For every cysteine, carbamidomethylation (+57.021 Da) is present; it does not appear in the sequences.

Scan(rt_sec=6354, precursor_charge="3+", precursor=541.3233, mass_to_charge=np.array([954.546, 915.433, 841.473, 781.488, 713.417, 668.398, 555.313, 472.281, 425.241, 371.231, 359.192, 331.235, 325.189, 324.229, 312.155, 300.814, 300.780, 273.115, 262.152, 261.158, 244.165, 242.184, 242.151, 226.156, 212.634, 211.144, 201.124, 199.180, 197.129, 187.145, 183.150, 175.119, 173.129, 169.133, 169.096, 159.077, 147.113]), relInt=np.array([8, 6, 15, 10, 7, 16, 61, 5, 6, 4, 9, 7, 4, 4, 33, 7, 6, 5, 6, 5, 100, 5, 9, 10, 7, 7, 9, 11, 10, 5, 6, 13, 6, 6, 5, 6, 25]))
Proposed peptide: LKETLQQLLPVDPK - 99%
Mods: none
Formula: C74H128N18O22
Mass error: +1.9 ppm
Intensity explained: 77%
Bonds covered: 10 of 13
Observed mass: 1620.948 Da
Marked peaks: 147.113 [y1], 169.133 [internal PV-CO], 183.150 [internal LP-CO], 197.129 [internal PV], 211.144 [internal LP], 226.156 [y2-H2O], 242.151 [internal LQ], 242.184 [b2], 244.165 [y2], 312.155 [internal PVD], 324.229 [internal LLP], 359.192 [y3], 371.231 [b3], 425.241 [internal LPVD], 472.281 [b4], 555.313 [y5], 668.398 [y6], 713.417 [b6], 781.488 [y7], 841.473 [b7], 954.546 [b8]

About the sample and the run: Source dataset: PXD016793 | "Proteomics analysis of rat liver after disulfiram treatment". Source organism: Rattus norvegicus. Sample details: strain: Sprague-Dawley; material: liver; treatment: disulfiram; dose: 100 mg/kg body weight; medium: standard diet; time: 12 weeks. Protease for the digest: trypsin. Data were collected with HCD fragmentation on Q Exactive.